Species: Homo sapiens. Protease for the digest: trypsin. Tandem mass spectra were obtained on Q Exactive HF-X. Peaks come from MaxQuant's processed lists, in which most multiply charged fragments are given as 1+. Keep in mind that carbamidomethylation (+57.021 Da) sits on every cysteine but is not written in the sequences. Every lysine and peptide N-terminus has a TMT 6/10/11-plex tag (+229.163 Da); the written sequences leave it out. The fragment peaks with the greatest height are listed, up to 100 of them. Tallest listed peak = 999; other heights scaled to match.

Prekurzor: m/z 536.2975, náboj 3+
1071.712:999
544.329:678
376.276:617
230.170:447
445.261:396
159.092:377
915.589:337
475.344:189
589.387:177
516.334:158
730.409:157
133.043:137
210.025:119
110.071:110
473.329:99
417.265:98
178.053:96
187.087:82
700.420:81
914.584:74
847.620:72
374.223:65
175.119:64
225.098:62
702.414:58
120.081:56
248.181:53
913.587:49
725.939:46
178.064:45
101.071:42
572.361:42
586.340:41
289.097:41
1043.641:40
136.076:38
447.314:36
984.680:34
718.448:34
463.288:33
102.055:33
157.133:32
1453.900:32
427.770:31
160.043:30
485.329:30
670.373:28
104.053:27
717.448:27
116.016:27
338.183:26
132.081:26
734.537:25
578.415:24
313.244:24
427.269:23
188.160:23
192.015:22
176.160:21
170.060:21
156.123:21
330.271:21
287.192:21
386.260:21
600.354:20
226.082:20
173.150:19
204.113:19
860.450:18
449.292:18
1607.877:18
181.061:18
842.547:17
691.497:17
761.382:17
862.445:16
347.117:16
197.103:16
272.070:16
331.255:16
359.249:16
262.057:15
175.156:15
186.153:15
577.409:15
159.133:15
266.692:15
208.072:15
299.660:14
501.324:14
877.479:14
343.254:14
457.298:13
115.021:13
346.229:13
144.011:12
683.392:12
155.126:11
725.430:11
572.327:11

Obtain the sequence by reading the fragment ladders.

The precursor ion at m/z 536.2975 carries charge 3+, so its neutral mass is 1605.871 Da.

We read the y series from the C-terminus, starting from water plus a proton (19.018):
y1 376.276: +357.258 = K(+229.16)
y2 475.344: +99.068 = V
y3 589.387: +114.043 = N
y4 717.448: +128.061 = Q
y5 877.479: +160.031 = C(+57.02)
Step from the final y ion to the whole peptide (MH+): 729.40 = unidentified residues

b series, N-terminal residue first, counted from a proton (1.007):
b1 287.192: +286.185 = G with the terminal +229.16
b2 374.223: +87.031 = S
b3 445.261: +71.038 = A
b4 544.329: +99.068 = V
b5 730.409: +186.080 = W

The matched peptide is GSAVWCQNVK, calculated mass 1605.870 Da.

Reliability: 99%
Peak labels: b(4) (544.33); y(1) (376.28); cleaved tag (230.17); b(3) (445.26); immonium W (159.09); y(2) (475.34); y(3) (589.39); a(4) (516.33); b(5) (730.41); immonium C(cam) (133.04); a(3) (417.27); y(4)-NH3 (700.42); b(2) (374.22); a(5) (702.41); immonium Q (101.07); y(3)-NH3 (572.36); y(4) (717.45); b(1) (287.19); y(5)-NH3 (860.45); y(1)-NH3 (359.25); y(5) (877.48); a(2) (346.23)